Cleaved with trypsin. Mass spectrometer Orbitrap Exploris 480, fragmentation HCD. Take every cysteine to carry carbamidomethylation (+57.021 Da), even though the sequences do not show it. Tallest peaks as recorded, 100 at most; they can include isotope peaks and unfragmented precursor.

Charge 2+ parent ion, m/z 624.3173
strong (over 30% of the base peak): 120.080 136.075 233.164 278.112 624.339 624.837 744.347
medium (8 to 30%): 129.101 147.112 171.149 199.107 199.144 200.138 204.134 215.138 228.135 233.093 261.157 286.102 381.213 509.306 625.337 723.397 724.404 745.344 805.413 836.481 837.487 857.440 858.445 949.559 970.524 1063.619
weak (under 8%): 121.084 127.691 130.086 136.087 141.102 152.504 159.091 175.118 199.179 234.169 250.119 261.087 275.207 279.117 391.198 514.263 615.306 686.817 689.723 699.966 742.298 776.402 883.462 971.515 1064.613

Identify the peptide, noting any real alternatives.
YNIITEFYGK
Conf.: very high

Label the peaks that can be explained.
120.080 (F immonium), 121.084 (F immonium 13C), 129.101 (y1-H2O), 130.086 (y1-NH3), 136.075 (Y immonium), 147.112 (y1), 200.138 (int. NI-CO), 204.134 (y2), 215.138 (int. IT), 228.135 (int. NI), 250.119 (a2), 261.087 (b2-NH3), 278.112 (b2), 279.117 (b2 13C), 391.198 (b3), 514.263 (y4), 615.306 (parent-H2O++), 744.347 (y6), 745.344 (y6 13C), 857.440 (y7), 858.445 (y7 13C), 970.524 (y8)

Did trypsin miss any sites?
The peptide contains none.

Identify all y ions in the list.
y1, y2, y4, y6, y7 and y8.